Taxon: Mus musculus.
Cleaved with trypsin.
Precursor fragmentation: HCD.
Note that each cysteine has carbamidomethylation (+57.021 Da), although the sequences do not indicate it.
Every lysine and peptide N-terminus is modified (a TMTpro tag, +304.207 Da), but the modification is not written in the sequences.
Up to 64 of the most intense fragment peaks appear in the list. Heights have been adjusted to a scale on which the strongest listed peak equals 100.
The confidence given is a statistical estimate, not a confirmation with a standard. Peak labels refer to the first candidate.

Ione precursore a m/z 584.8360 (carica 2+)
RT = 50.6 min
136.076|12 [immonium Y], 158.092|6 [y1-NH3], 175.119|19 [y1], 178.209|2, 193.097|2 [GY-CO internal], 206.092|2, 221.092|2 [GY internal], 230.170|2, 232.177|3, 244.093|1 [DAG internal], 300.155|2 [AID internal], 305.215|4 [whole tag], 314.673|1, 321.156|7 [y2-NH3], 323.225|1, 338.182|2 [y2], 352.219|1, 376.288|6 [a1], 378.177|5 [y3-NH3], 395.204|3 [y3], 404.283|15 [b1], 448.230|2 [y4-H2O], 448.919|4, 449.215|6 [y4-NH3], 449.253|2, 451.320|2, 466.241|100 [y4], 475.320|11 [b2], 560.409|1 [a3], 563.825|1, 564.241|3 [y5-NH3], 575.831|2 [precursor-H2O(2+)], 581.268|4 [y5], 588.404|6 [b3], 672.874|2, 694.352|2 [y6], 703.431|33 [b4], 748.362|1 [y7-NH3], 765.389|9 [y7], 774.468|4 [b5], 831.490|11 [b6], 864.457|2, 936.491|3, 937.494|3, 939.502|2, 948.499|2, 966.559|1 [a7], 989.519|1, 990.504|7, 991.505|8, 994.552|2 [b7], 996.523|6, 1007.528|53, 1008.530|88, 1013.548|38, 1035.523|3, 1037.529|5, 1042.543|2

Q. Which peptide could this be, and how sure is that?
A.
* VAIDAGYR (99%)

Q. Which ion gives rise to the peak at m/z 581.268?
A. The peak at m/z 581.268 is y5: the last 5 residues (DAGYR), charge 1+.